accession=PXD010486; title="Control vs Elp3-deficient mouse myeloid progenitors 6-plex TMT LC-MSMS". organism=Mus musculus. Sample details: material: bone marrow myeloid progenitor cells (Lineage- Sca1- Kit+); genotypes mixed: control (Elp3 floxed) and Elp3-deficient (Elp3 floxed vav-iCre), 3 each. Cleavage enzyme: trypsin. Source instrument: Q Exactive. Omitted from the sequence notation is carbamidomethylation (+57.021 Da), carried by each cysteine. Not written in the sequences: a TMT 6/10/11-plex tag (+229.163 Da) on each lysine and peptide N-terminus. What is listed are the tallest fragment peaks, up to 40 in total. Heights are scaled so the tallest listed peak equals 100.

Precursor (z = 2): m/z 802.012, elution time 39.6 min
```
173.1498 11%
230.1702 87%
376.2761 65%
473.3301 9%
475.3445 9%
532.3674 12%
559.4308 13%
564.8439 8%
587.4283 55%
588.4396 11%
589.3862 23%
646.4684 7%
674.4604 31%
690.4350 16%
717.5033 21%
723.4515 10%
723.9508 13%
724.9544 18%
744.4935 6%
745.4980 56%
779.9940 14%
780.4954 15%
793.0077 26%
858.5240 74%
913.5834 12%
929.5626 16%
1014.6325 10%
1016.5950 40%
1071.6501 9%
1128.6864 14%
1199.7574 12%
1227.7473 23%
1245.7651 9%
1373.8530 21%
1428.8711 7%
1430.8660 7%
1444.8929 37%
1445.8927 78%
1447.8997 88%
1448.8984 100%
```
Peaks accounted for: y1 = 376.28, y2 = 475.34, y3 = 532.37, y4 = 589.39, y5 = 690.44, y7 = 858.52, y8 = 929.56, y9 = 1016.60, b1 = 587.43, b2 = 674.46, b3 = 745.50, b5 = 913.58, b6 = 1014.63, b7 = 1071.65, b8 = 1128.69, b8^2 = 564.84, b9 = 1227.75, a1 = 559.43, a2 = 646.47, a3 = 717.50, a9 = 1199.76, precursor-H2O^2 = 793.01, whole tag = 230.17
Matches: {"KSAPATGGVK": "very high"}
Mods: only the fixed ones | Calculated mass: 1602.0073 Da | Matched intensity: 58% | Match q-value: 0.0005 | Measured neutral mass: 1602.009 Da | Residues whose order the peaks leave open: P4-A5